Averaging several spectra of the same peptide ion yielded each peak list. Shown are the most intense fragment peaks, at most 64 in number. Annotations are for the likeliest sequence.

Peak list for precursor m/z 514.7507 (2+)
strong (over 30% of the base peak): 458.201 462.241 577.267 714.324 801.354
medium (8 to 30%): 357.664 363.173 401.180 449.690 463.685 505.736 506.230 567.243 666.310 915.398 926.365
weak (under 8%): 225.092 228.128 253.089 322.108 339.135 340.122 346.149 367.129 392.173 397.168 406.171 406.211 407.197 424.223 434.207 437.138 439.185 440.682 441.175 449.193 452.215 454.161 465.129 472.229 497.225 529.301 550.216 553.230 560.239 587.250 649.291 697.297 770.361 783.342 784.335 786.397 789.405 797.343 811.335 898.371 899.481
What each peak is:
mz,ion
363.17,y(3) +MGR
462.24,y(4) +V
577.27,y(5) +D
714.32,y(6) +H
357.66,y(6)++
801.35,y(7) +S
401.18,y(7)++
915.40,y(8) +N
458.20,y(8)++
228.13,b(2) +LN
452.22,b(4) +SH
567.24,b(5) +D
666.31,b(6) +V
797.34,b(7) +M
346.15,y(3)-NH3
560.24,y(5)-NH3
697.30,y(6)-NH3
783.34,y(7)-H2O
784.34,y(7)-NH3
392.17,y(7)-H2O++
898.37,y(8)-NH3
449.19,y(8)-H2O++
449.69,y(8)-NH3++
434.21,b(4)-H2O
550.22,b(5)-NH3
649.29,b(6)-NH3
424.22,a(4)
505.74,precursor-H2O++
506.23,precursor-NH3++
225.09,int. SH
253.09,int. HD
322.11,int. SHD-H2O
339.14,int. NSH
340.12,int. SHD
439.19,int. SHDV
454.16,int. NSHD
ID: LNSHDVMGR
Assignment confidence: secure, 99%
Chemical formula: C41H69N15O14S
Calculated mass: 1027.4869 Da
Matched intensity: 82%
Bond coverage: 7 of 8

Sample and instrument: Source organism: Zea mays. Peptides were fragmented with CID.